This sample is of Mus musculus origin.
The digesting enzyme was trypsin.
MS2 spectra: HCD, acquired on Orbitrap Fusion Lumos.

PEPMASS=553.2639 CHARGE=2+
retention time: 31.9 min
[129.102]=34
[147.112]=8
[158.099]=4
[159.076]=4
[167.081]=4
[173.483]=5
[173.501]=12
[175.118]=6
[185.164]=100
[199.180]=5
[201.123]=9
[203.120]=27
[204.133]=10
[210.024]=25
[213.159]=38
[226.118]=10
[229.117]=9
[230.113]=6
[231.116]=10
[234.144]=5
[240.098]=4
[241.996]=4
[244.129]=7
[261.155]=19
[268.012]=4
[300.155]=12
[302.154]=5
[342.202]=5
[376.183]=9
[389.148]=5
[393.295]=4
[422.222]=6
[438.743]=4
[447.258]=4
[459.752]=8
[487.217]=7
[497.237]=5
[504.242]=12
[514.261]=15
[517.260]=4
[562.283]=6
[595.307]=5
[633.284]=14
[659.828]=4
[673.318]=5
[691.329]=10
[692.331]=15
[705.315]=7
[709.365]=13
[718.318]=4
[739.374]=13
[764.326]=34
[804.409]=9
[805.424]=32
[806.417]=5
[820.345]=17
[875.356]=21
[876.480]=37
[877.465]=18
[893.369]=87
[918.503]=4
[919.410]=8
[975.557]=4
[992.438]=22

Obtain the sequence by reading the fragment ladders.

For precursor m/z 553.2639 and charge 2+: neutral mass 1104.513 Da.

Take water plus a proton (19.018) as the start and read the y series from the C-terminus:
y1 147.112: +128.094 = K
y2 261.155: +114.043 = N
y3 376.183: +115.028 = D
y4 504.242: +128.059 = Q
y5 633.284: +129.042 = E
y6 764.326: +131.042 = M
y7 893.369: +129.043 = E
y8 992.438: +99.069 = V
Interval from the last y ion to the full peptide (MH+): 113.08 = L/I

b ladder, starting at 1.007 for a proton, read from the N-terminus:
b2 213.159: +212.152 = possibly L/I + V
b3 342.202: +129.043 = E

The assignment is IVEMEQDNK, and calculation gives its mass as 1104.512 Da. Caveat: nothing in these steps tells L from I.

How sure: confident, 99%
What each peak is:
129.102	y1-H2O
147.112	y1
185.164	a2
201.123	internal-VE-CO
213.159	b2
229.117	internal-VE
244.129	y2-NH3
261.155	y2
342.202	b3
376.183	y3
389.148	internal-MEQ
487.217	y4-NH3
504.242	y4
633.284	y5
764.326	y6
875.356	y7-H2O
893.369	y7
992.438	y8